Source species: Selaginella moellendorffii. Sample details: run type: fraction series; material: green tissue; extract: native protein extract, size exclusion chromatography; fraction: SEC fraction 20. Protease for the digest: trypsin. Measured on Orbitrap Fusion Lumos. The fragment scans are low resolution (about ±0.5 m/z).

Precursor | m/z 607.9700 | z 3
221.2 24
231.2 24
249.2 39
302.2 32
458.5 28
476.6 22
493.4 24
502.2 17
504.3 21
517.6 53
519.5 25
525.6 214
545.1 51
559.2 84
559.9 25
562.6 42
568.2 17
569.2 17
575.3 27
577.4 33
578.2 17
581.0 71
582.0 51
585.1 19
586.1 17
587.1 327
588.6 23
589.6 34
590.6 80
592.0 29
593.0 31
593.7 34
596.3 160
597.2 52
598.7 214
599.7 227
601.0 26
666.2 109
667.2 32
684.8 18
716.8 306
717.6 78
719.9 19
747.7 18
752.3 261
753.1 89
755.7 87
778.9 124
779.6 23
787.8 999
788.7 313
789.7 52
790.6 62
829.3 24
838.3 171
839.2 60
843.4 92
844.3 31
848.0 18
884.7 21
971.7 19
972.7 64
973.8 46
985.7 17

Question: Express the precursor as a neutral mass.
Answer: 1820.888 Da. Working: subtract the proton mass 1.00728 from the m/z, then multiply by 3.

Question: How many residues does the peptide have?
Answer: 17 amino acid residues.

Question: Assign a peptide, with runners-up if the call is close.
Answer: FTAATLEHGM[Oxidation]HPPTAPK - 99%

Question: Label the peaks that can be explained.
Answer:
221.2 a(2)
231.2 b(2)-H2O
249.2 b(2)
302.2 b(3)-H2O
525.6 y(15)^3
559.2 y(16)^3 or b(16)^3
666.2 y(12)^2
716.8 y(13)^2
752.3 y(14)^2
778.9 y(15)-NH3^2 or y(15)-H2O^2
787.8 y(15)^2
838.3 b(16)^2 or y(16)^2

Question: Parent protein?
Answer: phosphoenolpyruvate carboxylase (SELMODRAFT_447920, D8T3J3), residues 693 to 709 (other genes whose proteins hold it: 1).